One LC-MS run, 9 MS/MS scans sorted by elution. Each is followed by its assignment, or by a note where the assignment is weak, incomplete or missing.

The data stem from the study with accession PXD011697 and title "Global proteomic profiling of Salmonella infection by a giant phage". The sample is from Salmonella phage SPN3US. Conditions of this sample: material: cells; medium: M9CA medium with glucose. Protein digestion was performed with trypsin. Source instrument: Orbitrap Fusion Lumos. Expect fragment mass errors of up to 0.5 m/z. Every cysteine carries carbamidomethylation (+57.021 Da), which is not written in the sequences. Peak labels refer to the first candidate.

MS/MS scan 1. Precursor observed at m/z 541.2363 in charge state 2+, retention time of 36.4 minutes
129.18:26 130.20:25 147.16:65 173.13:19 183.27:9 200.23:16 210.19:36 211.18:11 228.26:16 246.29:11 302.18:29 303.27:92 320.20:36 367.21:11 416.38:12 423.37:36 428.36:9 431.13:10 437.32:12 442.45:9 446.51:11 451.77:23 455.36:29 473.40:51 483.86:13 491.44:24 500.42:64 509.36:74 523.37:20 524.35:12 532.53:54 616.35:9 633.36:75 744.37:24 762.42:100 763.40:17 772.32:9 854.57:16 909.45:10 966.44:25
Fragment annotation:
147.16	y1 +K
246.29	y2 +V
303.27	y3 +G
416.38	y4 +I
473.40	y5 +G
633.36	y6 +C
762.42	y7 +E
909.45	y8 +M(+15.99)
966.44	y9 +G
483.86	y9++
173.13	b2 +N(+0.98)G
320.20	b3 +M(+15.99)
129.18	y1-H2O
228.26	y2-H2O
616.35	y6-NH3
744.37	y7-H2O
302.18	b3-H2O
431.13	b4-H2O
455.36	y8++ or y5-H2O
532.53	prec-H2O++
763.40	y7 iso1
Sequence: N(+0.98)GM(+15.99)ECGIGVK 0.99
Intensity explained: 63% | Backbone bonds with an ion: 9 of 9 | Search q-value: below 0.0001 | Precursor neutral mass: 1080.458 Da

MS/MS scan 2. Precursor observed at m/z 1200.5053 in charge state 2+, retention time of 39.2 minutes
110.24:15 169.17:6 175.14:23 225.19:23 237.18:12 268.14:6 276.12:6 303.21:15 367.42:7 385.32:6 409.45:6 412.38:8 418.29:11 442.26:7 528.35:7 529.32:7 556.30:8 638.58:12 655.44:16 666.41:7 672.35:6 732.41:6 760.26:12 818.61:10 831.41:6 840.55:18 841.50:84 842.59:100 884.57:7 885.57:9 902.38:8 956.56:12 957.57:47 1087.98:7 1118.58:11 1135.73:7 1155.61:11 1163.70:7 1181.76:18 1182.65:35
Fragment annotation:
303.21	y2 +RK
418.29	y3 +D
818.61	y7
1118.58	y10 +NGE
1087.98	y20++
225.19	b2 +HS
385.32	b3 +C
442.26	b4 +G
760.26	b7 +SCA
831.41	b8 +A
902.38	b9 +A
732.41	a7
Sequence: HSCGSCAAASYENGEGTLEDRK at M+1 0.99
Intensity explained: 20% | Backbone bonds with an ion: 10 of 21 | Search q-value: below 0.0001 | Protein: Putative radical SAM superfamily protein 1 (SPN3US_0163, G5DEQ6) | Precursor neutral mass: 2398.996 Da (M+1 peak)

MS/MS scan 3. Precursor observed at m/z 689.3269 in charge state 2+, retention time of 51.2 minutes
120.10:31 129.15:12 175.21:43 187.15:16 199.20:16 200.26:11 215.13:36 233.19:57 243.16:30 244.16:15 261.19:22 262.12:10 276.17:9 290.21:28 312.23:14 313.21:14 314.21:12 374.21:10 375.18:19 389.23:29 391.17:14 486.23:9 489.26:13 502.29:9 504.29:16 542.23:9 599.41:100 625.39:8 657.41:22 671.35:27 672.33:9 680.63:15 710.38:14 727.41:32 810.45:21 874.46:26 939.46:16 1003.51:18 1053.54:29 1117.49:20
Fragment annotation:
175.21	y1 +R
290.21	y2 +D
389.23	y3 +V
502.29	y4 +I
599.41	y5 +P
727.41	y6 +Q
874.46	y7 +M(+15.99)
1003.51	y8 +E
1117.49	y9 +N
261.19	b2 +(+42.01)-AF
375.18	b3 +N
504.29	b4 +E
710.38	y6-NH3
243.16	b2-H2O
486.23	b4-H2O
233.19	a2
680.63	prec-H2O++
120.10	Imm-F
Sequence: (+42.01)-AFNEM(+15.99)QPIVDR 0.80
Precursor neutral mass: 1376.639 Da

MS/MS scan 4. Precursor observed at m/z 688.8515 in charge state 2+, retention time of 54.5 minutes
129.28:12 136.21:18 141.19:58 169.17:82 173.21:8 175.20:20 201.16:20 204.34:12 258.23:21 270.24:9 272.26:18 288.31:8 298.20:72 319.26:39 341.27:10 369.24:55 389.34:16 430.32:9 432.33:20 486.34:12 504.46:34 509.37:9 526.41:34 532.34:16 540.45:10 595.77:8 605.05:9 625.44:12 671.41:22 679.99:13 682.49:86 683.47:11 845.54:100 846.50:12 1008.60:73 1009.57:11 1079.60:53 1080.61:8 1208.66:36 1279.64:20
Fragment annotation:
175.20	y1 +R
288.31	y2 +L
389.34	y3 +T
526.41	y4 +H
625.44	y5 +V
682.49	y6 +G
845.54	y7 +Y
1008.60	y8 +Y
1079.60	y9 +A
540.45	y9++
1208.66	y10 +E
605.05	y10++
1279.64	y11 +A
169.17	b2 +PA
298.20	b3 +E
369.24	b4 +A
532.34	b5 +Y
509.37	y4-NH3
595.77	y10-H2O++
141.19	a2
341.27	a4
270.24	a3 or y2-H2O
679.99	prec-H2O++
136.21	Imm-Y
683.47	y6 iso1
846.50	y7 iso1
1009.57	y8 iso1
1080.61	y9 iso1
Sequence: PAEAYYGVHTLR 0.99
Intensity explained: 79% | Backbone bonds with an ion: 11 of 11 | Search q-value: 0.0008 | Precursor neutral mass: 1375.688 Da

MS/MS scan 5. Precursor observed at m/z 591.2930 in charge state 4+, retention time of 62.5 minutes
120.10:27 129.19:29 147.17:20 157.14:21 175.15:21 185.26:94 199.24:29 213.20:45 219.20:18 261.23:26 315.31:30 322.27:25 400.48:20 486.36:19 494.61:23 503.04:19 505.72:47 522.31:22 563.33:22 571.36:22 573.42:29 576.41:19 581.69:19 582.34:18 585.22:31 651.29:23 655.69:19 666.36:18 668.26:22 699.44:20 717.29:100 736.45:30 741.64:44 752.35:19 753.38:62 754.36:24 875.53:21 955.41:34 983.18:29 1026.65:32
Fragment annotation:
175.15	y1 +R
322.27	y2 +F
522.31	y4 +AE
651.29	y5 +E
752.35	y6 +T
668.26	y11++
736.45	y12++ +H
875.53	y14++ +MF
983.18	y16++ +SQ
655.69	y16+++
1026.65	y17++ +S
717.29	y18+++ +P
213.20	b2 +LV
571.36	b15+++
157.14	y1-H2O
185.26	a2
120.10	Imm-F
Sequence: LVPSSQMFHRPTPMTEAEFR at M+1 0.99
Intensity explained: 48% | Backbone bonds with an ion: 11 of 19 | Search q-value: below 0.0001 | Precursor neutral mass: 2361.143 Da (M+1 peak)

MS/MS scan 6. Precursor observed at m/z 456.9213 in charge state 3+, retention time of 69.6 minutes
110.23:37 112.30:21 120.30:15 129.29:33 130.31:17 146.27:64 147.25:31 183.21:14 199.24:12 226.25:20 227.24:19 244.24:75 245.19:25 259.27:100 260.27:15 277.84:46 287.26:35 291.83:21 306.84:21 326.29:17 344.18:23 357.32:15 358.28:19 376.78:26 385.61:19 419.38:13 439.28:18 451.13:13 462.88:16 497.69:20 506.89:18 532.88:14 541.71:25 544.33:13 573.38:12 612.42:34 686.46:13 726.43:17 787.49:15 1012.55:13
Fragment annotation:
244.24	y2 +PK
357.32	y3 +L
787.49	y7
462.88	y8++ +H
541.71	y10++ +AS
287.26	b2 +(+26.02)-LF
358.28	b3 +A
291.83	b5++ +SH
1012.55	b9
129.29	y1-H2O
226.25	y2-H2O
532.88	y10-H2O++
326.29	b6-H2O++
376.78	b7-H2O++
112.30	a1
259.27	a2
451.13	prec-H2O+++
110.23	Imm-H
120.30	Imm-F
Sequence: (+26.02)-LFASHSTIELPK 0.85
Intensity explained: 53% | Backbone bonds with an ion: 6 of 11 | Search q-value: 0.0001 | Precursor neutral mass: 1367.742 Da

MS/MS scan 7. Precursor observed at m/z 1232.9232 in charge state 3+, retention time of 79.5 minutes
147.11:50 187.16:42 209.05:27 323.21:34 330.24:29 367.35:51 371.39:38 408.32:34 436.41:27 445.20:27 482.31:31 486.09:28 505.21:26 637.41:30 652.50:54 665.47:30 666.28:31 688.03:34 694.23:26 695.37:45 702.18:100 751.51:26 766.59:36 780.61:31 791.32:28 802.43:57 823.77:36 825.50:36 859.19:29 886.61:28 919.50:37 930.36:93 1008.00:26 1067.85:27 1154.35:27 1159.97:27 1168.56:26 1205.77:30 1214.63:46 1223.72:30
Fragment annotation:
147.11	y1 +K
367.35	y3 +GY
482.31	y4 +D
694.23	y6 +PD
825.50	y7 +M
330.24	b3 +TID
665.47	b6 +VVH
802.43	b7 +H
652.50	b11++
702.18	b12++ +V
751.51	b13++ +V
930.36	b16++ +GWN
187.16	a2
Sequence: TIDVVHHHHLNVVGWNPGPALSVSMGDMPDDGYK at M+2 0.85
Intensity explained: 43% | Backbone bonds with an ion: 12 of 33 | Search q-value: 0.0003 | Precursor neutral mass: 3695.748 Da (M+2 peak)

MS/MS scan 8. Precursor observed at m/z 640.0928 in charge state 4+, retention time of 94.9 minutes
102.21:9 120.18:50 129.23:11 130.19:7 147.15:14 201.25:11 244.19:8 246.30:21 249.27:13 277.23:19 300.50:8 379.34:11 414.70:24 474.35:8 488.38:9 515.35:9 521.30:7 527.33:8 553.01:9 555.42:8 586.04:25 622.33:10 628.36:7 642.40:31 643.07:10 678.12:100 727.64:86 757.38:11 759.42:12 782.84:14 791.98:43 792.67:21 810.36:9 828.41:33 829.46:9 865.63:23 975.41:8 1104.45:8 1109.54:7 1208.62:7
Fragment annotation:
147.15	y1 +K
246.30	y2 +V
474.35	y4 +VE
521.30	y9++
586.04	y10++ +E
642.40	y11++ +L
678.12	y12++ +A
727.64	y13++ +V
791.98	y14++ +E
515.35	b5
628.36	b6 +L
757.38	b7 +E
379.34	b7++
975.41	b9 +AF
488.38	b9++
1104.45	b10 +E
553.01	b10++
810.36	b8-H2O
414.70	b8++ or y7++
828.41	b8 or y7
865.63	y15++ or b16++
120.18	Imm-F
Sequence: (+26.02)-SGKSELEAFEVALENVRPTVEVK 0.50
Precursor neutral mass: 2556.342 Da

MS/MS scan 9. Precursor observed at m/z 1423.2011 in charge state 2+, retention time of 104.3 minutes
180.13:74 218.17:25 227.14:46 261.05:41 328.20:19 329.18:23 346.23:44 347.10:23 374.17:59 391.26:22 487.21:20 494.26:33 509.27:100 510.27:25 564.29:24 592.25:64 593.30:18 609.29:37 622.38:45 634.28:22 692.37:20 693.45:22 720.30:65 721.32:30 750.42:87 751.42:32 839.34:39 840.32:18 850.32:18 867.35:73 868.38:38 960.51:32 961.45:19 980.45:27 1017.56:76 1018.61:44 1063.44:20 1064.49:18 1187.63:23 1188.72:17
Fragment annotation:
622.38	y5
329.18	b4
850.32	b8
Sequence: AGLSHQQQLRM(+15.99)FNQLDSHDTARFK at M+1 0.60
Precursor neutral mass: 2844.388 Da (M+1 peak)